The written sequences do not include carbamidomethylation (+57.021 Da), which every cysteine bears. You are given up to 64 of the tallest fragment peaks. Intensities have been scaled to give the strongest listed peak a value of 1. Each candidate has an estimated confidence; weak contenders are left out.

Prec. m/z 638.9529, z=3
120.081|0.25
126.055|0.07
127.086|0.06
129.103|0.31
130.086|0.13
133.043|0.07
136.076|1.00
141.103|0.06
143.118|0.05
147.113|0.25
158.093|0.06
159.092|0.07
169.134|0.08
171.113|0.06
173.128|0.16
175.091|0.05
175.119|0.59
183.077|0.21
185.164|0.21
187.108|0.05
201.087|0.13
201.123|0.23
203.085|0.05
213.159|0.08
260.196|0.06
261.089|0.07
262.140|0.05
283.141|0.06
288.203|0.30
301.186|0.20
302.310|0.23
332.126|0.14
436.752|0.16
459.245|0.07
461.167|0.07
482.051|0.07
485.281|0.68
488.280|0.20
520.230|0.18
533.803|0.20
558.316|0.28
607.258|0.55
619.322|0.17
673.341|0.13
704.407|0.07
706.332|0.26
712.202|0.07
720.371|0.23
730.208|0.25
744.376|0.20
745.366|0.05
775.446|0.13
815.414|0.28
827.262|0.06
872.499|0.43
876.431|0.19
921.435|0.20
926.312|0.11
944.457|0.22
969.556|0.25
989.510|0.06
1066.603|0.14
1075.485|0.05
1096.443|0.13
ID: CDSHDDPVLGLVSGQCR
Assignment confidence: high, 99%
PTMs: only the fixed ones; Theoretical neutral mass: 1913.8360 Da; Organism: Mus musculus
What each peak is: 175.119 (y1 +R), 520.230 (y4 +GQC), 607.258 (y5 +S), 706.332 (y6 +V), 876.431 (y8 +GL), 989.510 (y9 +L), 730.208 (b6), 827.262 (b7 +P), 1096.443 (b10 +VLG), 158.093 (y1-17), 712.202 (b6-18), 133.043 (a1)

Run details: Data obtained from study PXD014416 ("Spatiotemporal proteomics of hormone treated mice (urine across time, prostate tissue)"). The sample was prepared from Mus musculus. The sample: material: prostate; treatment: untreated; time: 8 weeks. Protease for the digest: trypsin. How were the spectra acquired? On Q Exactive, using HCD.